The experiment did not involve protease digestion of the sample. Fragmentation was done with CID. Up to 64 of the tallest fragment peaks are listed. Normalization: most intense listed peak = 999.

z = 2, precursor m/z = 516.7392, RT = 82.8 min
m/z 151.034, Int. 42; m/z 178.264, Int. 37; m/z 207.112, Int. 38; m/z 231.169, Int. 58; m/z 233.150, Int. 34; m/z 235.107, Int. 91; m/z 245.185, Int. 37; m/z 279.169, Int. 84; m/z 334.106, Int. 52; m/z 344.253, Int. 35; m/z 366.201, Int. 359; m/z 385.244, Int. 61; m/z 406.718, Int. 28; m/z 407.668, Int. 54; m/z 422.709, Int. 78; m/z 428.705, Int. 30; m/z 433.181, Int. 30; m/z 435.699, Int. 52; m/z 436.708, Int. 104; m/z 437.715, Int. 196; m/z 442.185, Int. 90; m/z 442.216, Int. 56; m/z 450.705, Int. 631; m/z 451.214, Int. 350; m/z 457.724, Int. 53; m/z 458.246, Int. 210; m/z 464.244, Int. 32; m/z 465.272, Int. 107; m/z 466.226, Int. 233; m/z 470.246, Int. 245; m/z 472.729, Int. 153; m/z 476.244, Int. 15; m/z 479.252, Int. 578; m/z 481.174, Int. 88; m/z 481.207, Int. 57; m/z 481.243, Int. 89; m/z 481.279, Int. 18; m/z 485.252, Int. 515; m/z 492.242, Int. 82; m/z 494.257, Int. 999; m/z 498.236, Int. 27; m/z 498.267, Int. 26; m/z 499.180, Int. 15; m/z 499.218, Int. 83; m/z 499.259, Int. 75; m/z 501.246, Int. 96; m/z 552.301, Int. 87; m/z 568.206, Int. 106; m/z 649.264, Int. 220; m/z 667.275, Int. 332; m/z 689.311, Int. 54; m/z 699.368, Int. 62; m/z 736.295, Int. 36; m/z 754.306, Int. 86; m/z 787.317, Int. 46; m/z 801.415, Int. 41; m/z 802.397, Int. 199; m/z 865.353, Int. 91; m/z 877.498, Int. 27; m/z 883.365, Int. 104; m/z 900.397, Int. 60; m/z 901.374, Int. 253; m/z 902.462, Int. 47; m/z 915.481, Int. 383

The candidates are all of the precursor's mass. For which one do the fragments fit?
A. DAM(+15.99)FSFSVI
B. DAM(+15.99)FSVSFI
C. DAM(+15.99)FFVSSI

DAM(+15.99)FSVSFI, candidate B.

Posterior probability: 99%
Matched peaks: 366.201 is y3, 667.275 is b6, 901.374 is b8, 649.264 is b6-H2O, 465.272 is y4, 568.206 is b5, 883.365 is b8-H2O, 481.174 is b4, 552.301 is y5, 754.306 is b7, 279.169 is y2, 699.368 is y6, 481.207 is internal M(+15.99)FSV, 334.106 is b3, 736.295 is b7-H2O